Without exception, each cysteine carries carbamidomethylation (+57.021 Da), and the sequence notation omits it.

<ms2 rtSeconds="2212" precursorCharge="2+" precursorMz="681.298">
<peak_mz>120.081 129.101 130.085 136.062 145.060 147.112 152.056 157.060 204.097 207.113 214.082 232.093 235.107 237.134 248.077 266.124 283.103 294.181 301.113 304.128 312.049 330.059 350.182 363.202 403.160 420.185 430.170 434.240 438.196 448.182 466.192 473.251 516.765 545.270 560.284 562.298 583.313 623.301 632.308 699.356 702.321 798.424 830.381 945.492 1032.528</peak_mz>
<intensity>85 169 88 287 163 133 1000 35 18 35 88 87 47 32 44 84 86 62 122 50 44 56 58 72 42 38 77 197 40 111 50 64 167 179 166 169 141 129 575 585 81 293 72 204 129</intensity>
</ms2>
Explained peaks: 120.081 = imm(F); 129.101 = y1-H2O; 130.085 = y1-NH3; 145.060 = b2; 147.112 = y1; 204.097 = a3; 207.113 = int SF-CO; 214.082 = b3-H2O; 232.093 = b3; 235.107 = int SF; 237.134 = int VH; 266.124 = int HQ; 294.181 = y2; 301.113 = b4-H2O; 350.182 = y6-H3PO4²⁺; 363.202 = y3-H3PO4; 434.240 = y4-H3PO4; 438.196 = a5; 448.182 = b5-H2O; 466.192 = b5; 473.251 = y8-H3PO4²⁺; 516.765 = y9-H3PO4²⁺; 560.284 = y10-H3PO4²⁺; 562.298 = y5-H3PO4; 632.308 = precursor-H3PO4²⁺; 699.356 = y6-H3PO4; 702.321 = b7; 798.424 = y7-H3PO4; 830.381 = b8; 945.492 = y8-H3PO4; 1032.528 = y9-H3PO4
Peptide candidates: {"SGSSFVHQAS[Phospho]FK": "near certain"}
PTMs: phosphorylation on S10 | Chemical formula: C57H85N16O21P | Bonds covered: 7 of 11 | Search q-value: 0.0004 | From protein: E3 SUMO-protein ligase RanBP2 (RANBP2, P49792) | Species: Homo sapiens | Observed mass: 1360.581 Da

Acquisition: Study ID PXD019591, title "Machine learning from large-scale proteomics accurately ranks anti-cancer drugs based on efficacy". Sample origin: Homo sapiens. Sample conditions: material: cancer cell line. The proteins were cleaved with trypsin. The measurements were made on Q Exactive Plus.